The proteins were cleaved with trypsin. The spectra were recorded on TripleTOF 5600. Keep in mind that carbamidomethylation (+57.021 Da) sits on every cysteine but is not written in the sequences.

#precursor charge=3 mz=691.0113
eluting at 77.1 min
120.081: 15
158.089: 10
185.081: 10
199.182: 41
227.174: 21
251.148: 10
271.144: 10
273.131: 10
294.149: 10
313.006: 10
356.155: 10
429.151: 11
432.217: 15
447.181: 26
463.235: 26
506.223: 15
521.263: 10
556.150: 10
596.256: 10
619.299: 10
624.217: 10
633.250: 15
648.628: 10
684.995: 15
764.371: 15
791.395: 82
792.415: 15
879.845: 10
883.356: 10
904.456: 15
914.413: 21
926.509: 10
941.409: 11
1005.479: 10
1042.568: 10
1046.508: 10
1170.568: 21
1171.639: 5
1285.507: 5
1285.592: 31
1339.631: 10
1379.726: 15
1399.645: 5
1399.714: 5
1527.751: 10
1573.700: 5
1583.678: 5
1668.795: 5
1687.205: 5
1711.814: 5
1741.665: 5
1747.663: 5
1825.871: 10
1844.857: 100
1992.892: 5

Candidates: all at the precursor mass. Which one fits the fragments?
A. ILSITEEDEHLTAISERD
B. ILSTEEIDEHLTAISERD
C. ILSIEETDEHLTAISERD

Pick B, ILSTEEIDEHLTAISERD.

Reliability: secure, 98%
Annotation:
mz,ion
1844.857,y16
791.395,y7
199.182,a2
1285.592,y11
227.174,b2
914.413,y16-NH3^2+
1170.568,y10
506.223,y4
684.995,p-H2O^3+
764.371,y13^2+
904.456,y8
251.148,internal-HL
521.263,y9^2+
619.299,y5
1527.751,y13